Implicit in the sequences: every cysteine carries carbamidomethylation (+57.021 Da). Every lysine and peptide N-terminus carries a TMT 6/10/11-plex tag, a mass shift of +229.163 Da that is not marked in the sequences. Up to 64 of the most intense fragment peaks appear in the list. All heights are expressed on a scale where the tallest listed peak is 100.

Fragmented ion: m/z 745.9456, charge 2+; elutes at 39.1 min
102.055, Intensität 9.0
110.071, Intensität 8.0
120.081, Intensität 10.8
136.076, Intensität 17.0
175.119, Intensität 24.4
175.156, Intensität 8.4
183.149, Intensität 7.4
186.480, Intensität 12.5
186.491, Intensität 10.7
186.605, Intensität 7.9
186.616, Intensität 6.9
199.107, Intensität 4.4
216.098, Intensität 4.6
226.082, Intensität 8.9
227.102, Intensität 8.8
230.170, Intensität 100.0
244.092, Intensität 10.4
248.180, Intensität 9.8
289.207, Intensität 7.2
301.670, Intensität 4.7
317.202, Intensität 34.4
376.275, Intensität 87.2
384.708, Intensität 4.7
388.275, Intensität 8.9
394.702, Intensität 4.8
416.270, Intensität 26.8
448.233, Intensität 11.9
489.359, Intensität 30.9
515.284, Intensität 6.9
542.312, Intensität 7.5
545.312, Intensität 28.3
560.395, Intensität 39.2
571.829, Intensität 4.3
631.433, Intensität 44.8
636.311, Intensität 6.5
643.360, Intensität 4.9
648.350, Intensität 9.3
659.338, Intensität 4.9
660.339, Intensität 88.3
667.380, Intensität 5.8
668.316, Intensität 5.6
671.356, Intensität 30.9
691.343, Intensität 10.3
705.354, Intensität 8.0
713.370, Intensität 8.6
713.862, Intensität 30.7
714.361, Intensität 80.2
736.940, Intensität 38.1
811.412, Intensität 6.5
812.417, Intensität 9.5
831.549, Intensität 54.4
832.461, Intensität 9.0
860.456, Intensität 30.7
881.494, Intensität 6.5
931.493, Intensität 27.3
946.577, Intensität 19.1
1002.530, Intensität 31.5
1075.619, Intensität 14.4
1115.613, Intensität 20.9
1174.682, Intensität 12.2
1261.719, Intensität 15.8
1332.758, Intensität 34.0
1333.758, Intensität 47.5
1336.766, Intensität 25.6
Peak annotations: y1 +K 376.275 | y2 +L 489.359 | y3 +A 560.395 | y4 +A 631.433 | y6 +SI 831.549 | y7 +D 946.577 | y8 +E 1075.619 | y9 +V 1174.682 | b1 +S 317.202 | b2 +V 416.270 | b3 +E 545.312 | b4 +D 660.339 | b6 +SI 860.456 | b7 +A 931.493 | b8 +A 1002.530 | b9 +L 1115.613 | a1 289.207 | a2 388.275 | a6 832.461 | prec-18^2+ 736.940 | imm. E 102.055 | cleaved tag 230.170
Best hit: SVEDSIAALK (confidence 99%)
Elemental formula: C60[13C]8H117N13[15N]2O21
Monoisotopic mass: 1489.8758 Da
Error: +0.6 ppm
Explained intensity: 58%
Bonds covered: 8 of 9
From protein: ABC transporter substrate-binding protein (DQK91_16210, A0A6P1ZEA1)
Position in protein: 270-279
Taxon: Oceanidesulfovibrio marinus

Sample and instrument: Taxonomy: Oceanidesulfovibrio marinus. Sample details: run type: fraction series; strain: CS1; material: cells. Protease for the digest: trypsin. Instrument used: Q Exactive Plus. Fragmentation used: HCD.